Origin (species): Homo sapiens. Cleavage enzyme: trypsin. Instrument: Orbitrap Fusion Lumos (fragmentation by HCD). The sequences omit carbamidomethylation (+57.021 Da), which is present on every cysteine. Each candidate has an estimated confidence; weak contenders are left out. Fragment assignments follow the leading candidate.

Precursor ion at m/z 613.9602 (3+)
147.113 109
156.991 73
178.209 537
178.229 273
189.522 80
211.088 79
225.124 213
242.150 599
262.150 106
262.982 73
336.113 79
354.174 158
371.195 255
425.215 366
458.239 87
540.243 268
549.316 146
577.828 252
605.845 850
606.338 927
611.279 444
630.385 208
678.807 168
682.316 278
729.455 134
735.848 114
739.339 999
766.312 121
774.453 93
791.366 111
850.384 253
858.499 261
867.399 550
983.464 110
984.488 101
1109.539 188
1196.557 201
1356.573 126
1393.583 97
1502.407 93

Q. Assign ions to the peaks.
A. 225.124 -> b2-NH3 | 242.150 -> b2 | 262.150 -> y2 | 371.195 -> b3 | 425.215 -> y3 | 458.239 -> int(SK[GG]Q) | 540.243 -> y4 | 611.279 -> y5 | 678.807 -> y11^2 | 682.316 -> y6 | 739.339 -> y7 | 791.366 -> y13-NH3^2 | 850.384 -> y8-NH3 | 867.399 -> y8 | 1109.539 -> y9 | 1196.557 -> y10

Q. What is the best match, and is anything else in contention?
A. LQELCSK[GG]QGAADYSR
ID confidence: high

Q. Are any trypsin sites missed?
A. There are none.